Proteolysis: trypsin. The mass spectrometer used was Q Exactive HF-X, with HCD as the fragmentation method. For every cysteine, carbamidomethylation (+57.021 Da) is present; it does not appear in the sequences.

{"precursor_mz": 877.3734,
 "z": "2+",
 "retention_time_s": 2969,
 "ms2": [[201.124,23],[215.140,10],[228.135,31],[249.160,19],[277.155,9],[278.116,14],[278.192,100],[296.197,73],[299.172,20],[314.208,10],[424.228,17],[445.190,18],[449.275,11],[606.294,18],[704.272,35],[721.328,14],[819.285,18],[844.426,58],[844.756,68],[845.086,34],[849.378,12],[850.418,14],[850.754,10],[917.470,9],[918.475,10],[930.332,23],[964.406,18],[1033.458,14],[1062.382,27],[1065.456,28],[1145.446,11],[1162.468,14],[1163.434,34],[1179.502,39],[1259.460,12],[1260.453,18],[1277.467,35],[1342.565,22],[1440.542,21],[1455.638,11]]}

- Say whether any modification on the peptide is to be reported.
  Reportable modification: yes; phosphorylation on S13 and a heavy SILAC label on R15.

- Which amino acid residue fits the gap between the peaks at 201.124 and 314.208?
  Between the peaks lies a gap of 113.084, matching leucine or isoleucine (L/I), for which the residue mass is 113.084.

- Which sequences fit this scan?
  VTLYNTDQDGSDS[+79.9663]PR[+6.0201]
Match probability: 0.99
Other contenders: none

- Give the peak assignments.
  278.19  y2
445.19  y3
704.27  y6
1062.38  y9
1163.43  y10
1277.47  y11
1440.54  y12
201.12  b2
314.21  b3
606.29  y6-98
721.33  y7-98
849.38  y8-98
930.33  y8-17
964.41  y9-98
1065.46  y10-98
1179.50  y11-98
1259.46  y11-18
1260.45  y11-17
1342.57  y12-98
1455.64  y13-98
296.20  b3-18
1033.46  b9-17
215.14  TL internal
249.16  LY-28 internal
277.16  LY internal
278.12  YN internal

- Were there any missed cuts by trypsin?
  No missed sites.

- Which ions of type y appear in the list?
  y2, y3, y6, y9, y10, y11 and y12.

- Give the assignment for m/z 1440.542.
  m/z 1440.542 is identified as y12, representing the last 12 residues (YNTDQDGSDSPR), charge 1+.